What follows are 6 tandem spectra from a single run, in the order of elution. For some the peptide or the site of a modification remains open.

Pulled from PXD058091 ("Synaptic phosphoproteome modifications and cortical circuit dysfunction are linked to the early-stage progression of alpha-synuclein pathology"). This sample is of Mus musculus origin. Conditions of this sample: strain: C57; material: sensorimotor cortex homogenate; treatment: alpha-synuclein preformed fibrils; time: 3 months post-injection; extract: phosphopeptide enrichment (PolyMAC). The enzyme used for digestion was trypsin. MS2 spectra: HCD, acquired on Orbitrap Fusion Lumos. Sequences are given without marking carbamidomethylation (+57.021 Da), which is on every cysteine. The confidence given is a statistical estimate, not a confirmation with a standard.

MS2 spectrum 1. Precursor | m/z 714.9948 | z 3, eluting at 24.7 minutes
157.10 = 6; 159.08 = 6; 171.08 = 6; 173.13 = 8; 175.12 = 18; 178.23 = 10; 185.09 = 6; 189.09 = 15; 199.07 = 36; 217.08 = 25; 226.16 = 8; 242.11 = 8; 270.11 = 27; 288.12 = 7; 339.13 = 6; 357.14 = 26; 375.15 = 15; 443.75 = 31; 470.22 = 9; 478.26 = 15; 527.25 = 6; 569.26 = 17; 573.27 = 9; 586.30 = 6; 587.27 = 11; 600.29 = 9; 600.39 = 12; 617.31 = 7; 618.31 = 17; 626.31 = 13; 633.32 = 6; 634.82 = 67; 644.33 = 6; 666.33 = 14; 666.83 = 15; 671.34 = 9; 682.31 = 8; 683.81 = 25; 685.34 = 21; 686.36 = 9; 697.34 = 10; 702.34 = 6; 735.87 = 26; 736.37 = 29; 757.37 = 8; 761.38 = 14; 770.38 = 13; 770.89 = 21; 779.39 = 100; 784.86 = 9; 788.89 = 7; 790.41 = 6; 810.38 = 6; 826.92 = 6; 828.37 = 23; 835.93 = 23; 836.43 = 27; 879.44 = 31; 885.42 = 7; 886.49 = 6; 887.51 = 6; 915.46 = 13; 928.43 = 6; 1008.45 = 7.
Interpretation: DTASLSTTPSES[+79.9663]PRAQATSR, 98%
Monoisotopic mass: 2141.9590 Da | Share of listed intensity explained: 65% | From protein: Gephyrin (Gphn, Q8BUV3)
Assigned peaks:
157.10 = 6 "PS-CO internal"; 159.08 = 6 "AS internal"; 171.08 = 6 "?"; 173.13 = 8 "?"; 175.12 = 18 "y1"; 178.23 = 10 "?"; 185.09 = 6 "PS internal"; 189.09 = 15 "a2"; 199.07 = 36 "b2-H2O"; 217.08 = 25 "b2"; 226.16 = 8 "?"; 242.11 = 8 "?"; 270.11 = 27 "b3-H2O"; 288.12 = 7 "b3"; 339.13 = 6 "?"; 357.14 = 26 "b4-H2O"; 375.15 = 15 "b4"; 443.75 = 31 "y8++"; 470.22 = 9 "b5-H2O"; 478.26 = 15 "y9-H3PO4++"; 527.25 = 6 "y9++"; 569.26 = 17 "?"; 573.27 = 9 "?"; 586.30 = 6 "?"; 587.27 = 11 "?"; 600.29 = 9 "?"; 600.39 = 12 "?"; 617.31 = 7 "?"; 618.31 = 17 "?"; 626.31 = 13 "?"; 633.32 = 6 "?"; 634.82 = 67 "y12-H3PO4++"; 644.33 = 6 "?"; 666.33 = 14 "?"; 666.83 = 15 "?"; 671.34 = 9 "?"; 682.31 = 8 "?"; 683.81 = 25 "y12++"; 685.34 = 21 "y13-H3PO4++"; 686.36 = 9 "?"; 697.34 = 10 "?"; 702.34 = 6 "?"; 735.87 = 26 "y14-H3PO4++"; 736.37 = 29 "y14-H3PO4++ M+1"; 757.37 = 8 "?"; 761.38 = 14 "?"; 770.38 = 13 "?"; 770.89 = 21 "?"; 779.39 = 100 "y15-H3PO4++"; 784.86 = 9 "y14++"; 788.89 = 7 "?"; 790.41 = 6 "?"; 810.38 = 6 "?"; 826.92 = 6 "?"; 828.37 = 23 "y15++"; 835.93 = 23 "y16-H3PO4++"; 836.43 = 27 "y16-H3PO4++ M+1"; 879.44 = 31 "y17-H3PO4++"; 885.42 = 7 "?"; 886.49 = 6 "y8"; 887.51 = 6 "?"; 915.46 = 13 "?"; 928.43 = 6 "y17++"; 1008.45 = 7 "?".

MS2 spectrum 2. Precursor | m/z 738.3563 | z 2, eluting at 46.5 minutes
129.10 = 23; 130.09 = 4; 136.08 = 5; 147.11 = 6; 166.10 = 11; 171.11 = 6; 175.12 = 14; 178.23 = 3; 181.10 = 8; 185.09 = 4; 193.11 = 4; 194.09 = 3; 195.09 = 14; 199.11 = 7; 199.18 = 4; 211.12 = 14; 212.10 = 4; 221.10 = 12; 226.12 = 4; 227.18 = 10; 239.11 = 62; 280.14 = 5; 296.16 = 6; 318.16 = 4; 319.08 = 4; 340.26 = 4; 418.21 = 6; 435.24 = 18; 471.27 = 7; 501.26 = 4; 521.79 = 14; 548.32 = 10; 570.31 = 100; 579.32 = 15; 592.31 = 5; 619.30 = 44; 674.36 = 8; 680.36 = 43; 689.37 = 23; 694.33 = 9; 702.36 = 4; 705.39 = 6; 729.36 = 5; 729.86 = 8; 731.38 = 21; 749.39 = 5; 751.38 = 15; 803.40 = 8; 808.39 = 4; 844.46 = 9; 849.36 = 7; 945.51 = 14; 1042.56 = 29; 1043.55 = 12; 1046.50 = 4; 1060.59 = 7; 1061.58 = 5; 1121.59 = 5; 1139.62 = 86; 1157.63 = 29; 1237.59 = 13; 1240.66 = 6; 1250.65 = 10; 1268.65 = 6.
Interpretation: HTPPTIGGS[+79.9663]LPYR, 95%
Monoisotopic mass: 1474.6970 Da | Share of listed intensity explained: 62% | From protein: Abl interactor 2 (Abi2, P62484)
Assigned peaks:
129.10 = 23 "?"; 130.09 = 4 "?"; 136.08 = 5 "imm. Y"; 147.11 = 6 "?"; 166.10 = 11 "?"; 171.11 = 6 "IG internal"; 175.12 = 14 "y1"; 178.23 = 3 "?"; 181.10 = 8 "TP-H2O internal"; 185.09 = 4 "?"; 193.11 = 4 "?"; 194.09 = 3 "?"; 195.09 = 14 "?"; 199.11 = 7 "TP internal"; 199.18 = 4 "?"; 211.12 = 14 "a2"; 212.10 = 4 "?"; 221.10 = 12 "b2-H2O"; 226.12 = 4 "?"; 227.18 = 10 "?"; 239.11 = 62 "b2"; 280.14 = 5 "?"; 296.16 = 6 "TPP internal"; 318.16 = 4 "b3-H2O"; 319.08 = 4 "?"; 340.26 = 4 "?"; 418.21 = 6 "y3-NH3"; 435.24 = 18 "y3"; 471.27 = 7 "?"; 501.26 = 4 "?"; 521.79 = 14 "y10-H3PO4++"; 548.32 = 10 "y4"; 570.31 = 100 "y11-H3PO4++"; 579.32 = 15 "?"; 592.31 = 5 "?"; 619.30 = 44 "y11++"; 674.36 = 8 "y6-H3PO4"; 680.36 = 43 "?"; 689.37 = 23 "prec-H3PO4++"; 694.33 = 9 "?"; 702.36 = 4 "?"; 705.39 = 6 "?"; 729.36 = 5 "?"; 729.86 = 8 "?"; 731.38 = 21 "y7-H3PO4"; 749.39 = 5 "?"; 751.38 = 15 "?"; 803.40 = 8 "?"; 808.39 = 4 "?"; 844.46 = 9 "y8-H3PO4"; 849.36 = 7 "?"; 945.51 = 14 "y9-H3PO4"; 1042.56 = 29 "y10-H3PO4"; 1043.55 = 12 "?"; 1046.50 = 4 "?"; 1060.59 = 7 "?"; 1061.58 = 5 "?"; 1121.59 = 5 "?"; 1139.62 = 86 "y11-H3PO4"; 1157.63 = 29 "?"; 1237.59 = 13 "y11"; 1240.66 = 6 "y12-H3PO4"; 1250.65 = 10 "?"; 1268.65 = 6 "?".

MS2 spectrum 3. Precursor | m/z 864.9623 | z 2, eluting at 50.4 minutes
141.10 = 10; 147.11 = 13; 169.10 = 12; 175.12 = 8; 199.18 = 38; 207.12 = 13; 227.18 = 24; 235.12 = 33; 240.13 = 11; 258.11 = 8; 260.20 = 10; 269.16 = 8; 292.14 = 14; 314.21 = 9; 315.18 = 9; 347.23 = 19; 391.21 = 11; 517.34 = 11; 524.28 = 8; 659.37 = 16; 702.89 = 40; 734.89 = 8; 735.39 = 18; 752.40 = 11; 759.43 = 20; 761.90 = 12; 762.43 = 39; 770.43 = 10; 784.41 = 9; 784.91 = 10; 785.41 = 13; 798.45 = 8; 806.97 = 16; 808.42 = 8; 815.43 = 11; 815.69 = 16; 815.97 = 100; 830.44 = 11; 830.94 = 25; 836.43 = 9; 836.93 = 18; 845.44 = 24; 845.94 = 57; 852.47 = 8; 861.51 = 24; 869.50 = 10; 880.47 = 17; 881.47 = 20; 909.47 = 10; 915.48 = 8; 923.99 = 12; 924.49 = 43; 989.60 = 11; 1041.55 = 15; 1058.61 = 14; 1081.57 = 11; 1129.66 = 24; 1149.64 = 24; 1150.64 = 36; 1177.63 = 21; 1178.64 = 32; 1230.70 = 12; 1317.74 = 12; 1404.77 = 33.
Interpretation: ILSSTAS[+79.9663]KVSSAGLSLK, 95%
Monoisotopic mass: 1727.9070 Da | Share of listed intensity explained: 40% | From protein: Alpha-internexin (Ina, P46660)
Assigned peaks:
141.10 = 10 "?"; 147.11 = 13 "y1"; 169.10 = 12 "?"; 175.12 = 8 "?"; 199.18 = 38 "a2"; 207.12 = 13 "?"; 227.18 = 24 "b2"; 235.12 = 33 "?"; 240.13 = 11 "?"; 258.11 = 8 "?"; 260.20 = 10 "y2"; 269.16 = 8 "?"; 292.14 = 14 "?"; 314.21 = 9 "b3"; 315.18 = 9 "?"; 347.23 = 19 "y3"; 391.21 = 11 "?"; 517.34 = 11 "y5"; 524.28 = 8 "?"; 659.37 = 16 "y14-H3PO4++"; 702.89 = 40 "y15-H3PO4++"; 734.89 = 8 "?"; 735.39 = 18 "?"; 752.40 = 11 "?"; 759.43 = 20 "y16-H3PO4++"; 761.90 = 12 "?"; 762.43 = 39 "y8"; 770.43 = 10 "?"; 784.41 = 9 "?"; 784.91 = 10 "?"; 785.41 = 13 "?"; 798.45 = 8 "?"; 806.97 = 16 "?"; 808.42 = 8 "y16++"; 815.43 = 11 "?"; 815.69 = 16 "?"; 815.97 = 100 "prec-H3PO4++"; 830.44 = 11 "?"; 830.94 = 25 "?"; 836.43 = 9 "?"; 836.93 = 18 "?"; 845.44 = 24 "?"; 845.94 = 57 "?"; 852.47 = 8 "?"; 861.51 = 24 "y9"; 869.50 = 10 "b9-H3PO4"; 880.47 = 17 "?"; 881.47 = 20 "?"; 909.47 = 10 "?"; 915.48 = 8 "?"; 923.99 = 12 "?"; 924.49 = 43 "?"; 989.60 = 11 "y10"; 1041.55 = 15 "?"; 1058.61 = 14 "?"; 1081.57 = 11 "?"; 1129.66 = 24 "y12-H3PO4"; 1149.64 = 24 "?"; 1150.64 = 36 "?"; 1177.63 = 21 "?"; 1178.64 = 32 "?"; 1230.70 = 12 "y13-H3PO4"; 1317.74 = 12 "y14-H3PO4"; 1404.77 = 33 "y15-H3PO4".

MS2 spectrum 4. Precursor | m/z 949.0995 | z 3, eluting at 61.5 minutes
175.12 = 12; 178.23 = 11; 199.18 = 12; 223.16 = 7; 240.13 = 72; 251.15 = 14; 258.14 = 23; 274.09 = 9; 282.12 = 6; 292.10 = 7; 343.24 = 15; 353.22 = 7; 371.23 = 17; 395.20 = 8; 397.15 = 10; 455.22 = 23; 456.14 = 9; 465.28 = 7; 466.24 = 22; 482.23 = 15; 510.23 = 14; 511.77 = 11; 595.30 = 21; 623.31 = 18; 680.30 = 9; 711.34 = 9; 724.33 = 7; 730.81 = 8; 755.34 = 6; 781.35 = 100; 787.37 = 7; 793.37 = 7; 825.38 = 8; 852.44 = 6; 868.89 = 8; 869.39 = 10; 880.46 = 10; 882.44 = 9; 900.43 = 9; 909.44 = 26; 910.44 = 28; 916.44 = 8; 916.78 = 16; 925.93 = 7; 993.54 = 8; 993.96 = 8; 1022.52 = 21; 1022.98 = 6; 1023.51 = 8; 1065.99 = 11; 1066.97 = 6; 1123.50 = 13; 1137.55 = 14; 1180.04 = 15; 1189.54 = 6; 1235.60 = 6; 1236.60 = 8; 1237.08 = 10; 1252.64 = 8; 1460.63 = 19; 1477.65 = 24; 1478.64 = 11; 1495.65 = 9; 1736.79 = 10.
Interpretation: GSIILDSGHLSTASS[+79.9663]SDDLKGEEGSFR, 30%; else GSIILDSGHLSTASSS[+79.9663]DDLKGEEGSFR, 30%; else GSIILDSGHLSTAS[+79.9663]SSDDLKGEEGSFR, 20%; else GSIILDSGHLS[+79.9663]TASSSDDLKGEEGSFR, 5%
From protein: Unconventional myosin-XVIIIa (Myo18a, Q9JMH9)
Assigned peaks (first sequence):
175.12 = 12 "y1"; 178.23 = 11 "?"; 199.18 = 12 "?"; 223.16 = 7 "HL-CO internal"; 240.13 = 72 "b3-H2O"; 251.15 = 14 "HL internal"; 258.14 = 23 "b3"; 274.09 = 9 "?"; 282.12 = 6 "SGH internal"; 292.10 = 7 "?"; 343.24 = 15 "a4"; 353.22 = 7 "b4-H2O"; 371.23 = 17 "b4"; 395.20 = 8 "SGHL internal"; 397.15 = 10 "DSGH internal"; 455.22 = 23 "y8++"; 456.14 = 9 "?"; 465.28 = 7 "?"; 466.24 = 22 "y4"; 482.23 = 15 "?"; 510.23 = 14 "?"; 511.77 = 11 "y9++"; 595.30 = 21 "?"; 623.31 = 18 "?"; 680.30 = 9 "?"; 711.34 = 9 "?"; 724.33 = 7 "y6"; 730.81 = 8 "?"; 755.34 = 6 "?"; 781.35 = 100 "y7"; 787.37 = 7 "?"; 793.37 = 7 "?"; 825.38 = 8 "?"; 852.44 = 6 "?"; 868.89 = 8 "?"; 869.39 = 10 "?"; 880.46 = 10 "b9"; 882.44 = 9 "?"; 900.43 = 9 "?"; 909.44 = 26 "y8"; 910.44 = 28 "y8 M+1"; 916.44 = 8 "prec-H3PO4+++"; 916.78 = 16 "prec-H3PO4+++ M+1"; 925.93 = 7 "?"; 993.54 = 8 "b10"; 993.96 = 8 "?"; 1022.52 = 21 "y9"; 1022.98 = 6 "?"; 1023.51 = 8 "?"; 1065.99 = 11 "?"; 1066.97 = 6 "?"; 1123.50 = 13 "?"; 1137.55 = 14 "y10"; 1180.04 = 15 "?"; 1189.54 = 6 "?"; 1235.60 = 6 "?"; 1236.60 = 8 "?"; 1237.08 = 10 "?"; 1252.64 = 8 "b13"; 1460.63 = 19 "?"; 1477.65 = 24 "?"; 1478.64 = 11 "?"; 1495.65 = 9 "y14-H3PO4"; 1736.79 = 10 "?".

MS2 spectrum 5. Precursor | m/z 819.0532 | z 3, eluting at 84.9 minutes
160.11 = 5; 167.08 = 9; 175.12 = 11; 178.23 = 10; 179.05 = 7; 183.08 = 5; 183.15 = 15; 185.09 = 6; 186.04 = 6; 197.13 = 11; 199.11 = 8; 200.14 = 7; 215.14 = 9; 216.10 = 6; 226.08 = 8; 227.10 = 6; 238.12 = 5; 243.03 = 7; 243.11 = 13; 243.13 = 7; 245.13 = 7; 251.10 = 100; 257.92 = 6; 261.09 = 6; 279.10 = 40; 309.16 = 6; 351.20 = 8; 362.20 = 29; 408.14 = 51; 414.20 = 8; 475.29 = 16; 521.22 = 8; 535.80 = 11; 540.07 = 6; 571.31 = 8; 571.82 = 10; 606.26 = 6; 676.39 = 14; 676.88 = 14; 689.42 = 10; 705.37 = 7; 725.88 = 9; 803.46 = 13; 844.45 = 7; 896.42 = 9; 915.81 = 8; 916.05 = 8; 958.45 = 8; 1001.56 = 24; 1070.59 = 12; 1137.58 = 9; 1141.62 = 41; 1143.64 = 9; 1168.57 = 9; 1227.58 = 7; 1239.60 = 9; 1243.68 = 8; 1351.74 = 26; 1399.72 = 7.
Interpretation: DYEIENQNPLAS[+79.9663]PTNTLLGSAK, 98%
Monoisotopic mass: 2454.1316 Da | Share of listed intensity explained: 65% | From protein: FMR1-interacting protein NUFIP2 (Nufip2, Q5F2E7)
Assigned peaks:
160.11 = 5 "?"; 167.08 = 9 "?"; 175.12 = 11 "?"; 178.23 = 10 "?"; 179.05 = 7 "?"; 183.08 = 5 "?"; 183.15 = 15 "?"; 185.09 = 6 "?"; 186.04 = 6 "?"; 197.13 = 11 "TL-H2O internal"; 199.11 = 8 "PT internal"; 200.14 = 7 "y2-H2O"; 215.14 = 9 "TL internal"; 216.10 = 6 "TN internal"; 226.08 = 8 "?"; 227.10 = 6 "?"; 238.12 = 5 "?"; 243.03 = 7 "?"; 243.11 = 13 "NQ internal"; 243.13 = 7 "EI internal"; 245.13 = 7 "?"; 251.10 = 100 "a2"; 257.92 = 6 "?"; 261.09 = 6 "b2-H2O"; 279.10 = 40 "b2"; 309.16 = 6 "?"; 351.20 = 8 "?"; 362.20 = 29 "y4"; 408.14 = 51 "b3"; 414.20 = 8 "PTNT internal"; 475.29 = 16 "y5"; 521.22 = 8 "b4"; 535.80 = 11 "y11-H3PO4++"; 540.07 = 6 "?"; 571.31 = 8 "y12-H3PO4++"; 571.82 = 10 "?"; 606.26 = 6 "?"; 676.39 = 14 "y14-H3PO4++"; 676.88 = 14 "?"; 689.42 = 10 "y7"; 705.37 = 7 "?"; 725.88 = 9 "?"; 803.46 = 13 "y8"; 844.45 = 7 "?"; 896.42 = 9 "?"; 915.81 = 8 "?"; 916.05 = 8 "?"; 958.45 = 8 "?"; 1001.56 = 24 "y10"; 1070.59 = 12 "y11-H3PO4"; 1137.58 = 9 "?"; 1141.62 = 41 "y12-H3PO4"; 1143.64 = 9 "?"; 1168.57 = 9 "y11"; 1227.58 = 7 "?"; 1239.60 = 9 "y12"; 1243.68 = 8 "?"; 1351.74 = 26 "y14-H3PO4"; 1399.72 = 7 "?".

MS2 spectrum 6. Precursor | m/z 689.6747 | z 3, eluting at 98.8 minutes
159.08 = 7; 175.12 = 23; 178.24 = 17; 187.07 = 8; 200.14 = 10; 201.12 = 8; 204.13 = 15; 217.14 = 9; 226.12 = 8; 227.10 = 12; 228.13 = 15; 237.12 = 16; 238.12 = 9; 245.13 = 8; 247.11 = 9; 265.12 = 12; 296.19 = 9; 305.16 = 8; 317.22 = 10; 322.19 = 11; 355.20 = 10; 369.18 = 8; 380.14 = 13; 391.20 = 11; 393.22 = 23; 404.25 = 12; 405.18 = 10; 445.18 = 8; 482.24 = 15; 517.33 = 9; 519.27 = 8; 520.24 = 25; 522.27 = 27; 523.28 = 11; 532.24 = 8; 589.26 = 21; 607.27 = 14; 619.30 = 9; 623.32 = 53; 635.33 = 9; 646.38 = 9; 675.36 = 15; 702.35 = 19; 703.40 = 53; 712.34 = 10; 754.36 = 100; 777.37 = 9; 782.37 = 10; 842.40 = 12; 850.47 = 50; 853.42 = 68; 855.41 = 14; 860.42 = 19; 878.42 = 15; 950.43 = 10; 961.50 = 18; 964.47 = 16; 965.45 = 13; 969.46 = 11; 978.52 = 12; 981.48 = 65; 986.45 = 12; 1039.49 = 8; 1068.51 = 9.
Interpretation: [-17.0265]-QLS[+79.9663]PESLGTLQFGELSLGK, 98%
Monoisotopic mass: 2065.9973 Da | Share of listed intensity explained: 24% | From protein: Microtubule-associated protein 1A (Map1a, Q9QYR6)
Assigned peaks:
159.08 = 7 "?"; 175.12 = 23 "?"; 178.24 = 17 "?"; 187.07 = 8 "?"; 200.14 = 10 "?"; 201.12 = 8 "?"; 204.13 = 15 "y2"; 217.14 = 9 "?"; 226.12 = 8 "?"; 227.10 = 12 "?"; 228.13 = 15 "?"; 237.12 = 16 "?"; 238.12 = 9 "?"; 245.13 = 8 "?"; 247.11 = 9 "?"; 265.12 = 12 "?"; 296.19 = 9 "?"; 305.16 = 8 "?"; 317.22 = 10 "y3"; 322.19 = 11 "?"; 355.20 = 10 "?"; 369.18 = 8 "?"; 380.14 = 13 "?"; 391.20 = 11 "b4-H3PO4"; 393.22 = 23 "?"; 404.25 = 12 "y4"; 405.18 = 10 "?"; 445.18 = 8 "?"; 482.24 = 15 "?"; 517.33 = 9 "y5"; 519.27 = 8 "?"; 520.24 = 25 "b5-H3PO4"; 522.27 = 27 "?"; 523.28 = 11 "?"; 532.24 = 8 "?"; 589.26 = 21 "?"; 607.27 = 14 "b6-H3PO4"; 619.30 = 9 "?"; 623.32 = 53 "?"; 635.33 = 9 "?"; 646.38 = 9 "y6"; 675.36 = 15 "?"; 702.35 = 19 "?"; 703.40 = 53 "y7"; 712.34 = 10 "?"; 754.36 = 100 "?"; 777.37 = 9 "b8-H3PO4"; 782.37 = 10 "?"; 842.40 = 12 "?"; 850.47 = 50 "y8"; 853.42 = 68 "?"; 855.41 = 14 "?"; 860.42 = 19 "?"; 878.42 = 15 "b9-H3PO4"; 950.43 = 10 "?"; 961.50 = 18 "y9-NH3"; 964.47 = 16 "?"; 965.45 = 13 "?"; 969.46 = 11 "?"; 978.52 = 12 "y9"; 981.48 = 65 "?"; 986.45 = 12 "?"; 1039.49 = 8 "?"; 1068.51 = 9 "?".
Apparently also in the isolation window: YTSALTYDAVQVMTEAFR [z=3] - 175.12 y1, 265.12 b2, 322.19 y2, 393.22 y3, 522.27 y4, 623.32 y5, 754.36 y6, 853.42 y7, 981.48 y8, 986.45 b9